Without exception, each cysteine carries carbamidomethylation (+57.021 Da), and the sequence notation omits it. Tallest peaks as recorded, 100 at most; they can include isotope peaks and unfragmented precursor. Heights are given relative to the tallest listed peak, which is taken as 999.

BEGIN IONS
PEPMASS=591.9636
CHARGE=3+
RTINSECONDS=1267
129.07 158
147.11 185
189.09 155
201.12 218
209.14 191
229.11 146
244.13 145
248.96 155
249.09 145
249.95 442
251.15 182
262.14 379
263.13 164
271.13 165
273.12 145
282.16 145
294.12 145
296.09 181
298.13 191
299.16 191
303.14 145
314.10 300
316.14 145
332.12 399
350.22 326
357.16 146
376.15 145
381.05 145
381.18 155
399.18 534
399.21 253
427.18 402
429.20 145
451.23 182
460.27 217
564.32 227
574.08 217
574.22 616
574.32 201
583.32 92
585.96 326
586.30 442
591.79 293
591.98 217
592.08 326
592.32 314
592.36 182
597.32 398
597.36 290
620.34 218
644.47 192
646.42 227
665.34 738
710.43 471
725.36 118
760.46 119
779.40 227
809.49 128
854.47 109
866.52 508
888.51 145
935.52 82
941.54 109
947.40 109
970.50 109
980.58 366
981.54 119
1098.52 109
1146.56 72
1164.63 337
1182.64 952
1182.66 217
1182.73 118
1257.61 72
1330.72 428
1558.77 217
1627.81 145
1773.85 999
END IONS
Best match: ESDIM[+15.9949]TTNGVIHVVDK
P(correct): 99%
Alternative assignments: none
Mods: oxidation on M5; Molecular formula: C74H124N20O28S; Explained intensity: 42%; Bond coverage: 11 of 15; Species: Mus musculus; Order not shown by the fragments: E1-S2, T6-N8
Peaks accounted for: 147.11 = y1 | 189.09 = a2 | 244.13 = y2-H2O | 262.14 = y2 | 273.12 = internal TNG | 314.10 = b3-H2O | 332.12 = b3 | 350.22 = internal VIH | 376.15 = internal DIM[+15.9949] | 427.18 = b4-H2O | 460.27 = y4 | 574.22 = b5-H2O | 583.32 = y11-NH3++ | 585.96 = prec-H2O+++ | 586.30 = prec-H2O+++ isotope | 597.32 = y5 | 665.34 = y12++ | 710.43 = y6 | 779.40 = y14++ | 809.49 = y7 | 866.52 = y8 | 1164.63 = y11-H2O | 1182.64 = y11 | 1627.81 = y15-NH3

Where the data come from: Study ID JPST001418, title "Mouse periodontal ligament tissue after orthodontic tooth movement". Organism of origin: Mus musculus. Recorded for this sample: strain: C57BL/6J; material: periodontal ligament, mesial side (compression); treatment: orthodontic tooth movement (Ni-Ti coil spring, 25 gf); time: 14 days. Enzyme used for proteolysis: trypsin. The experiment used TripleTOF 5600 as its mass spectrometer.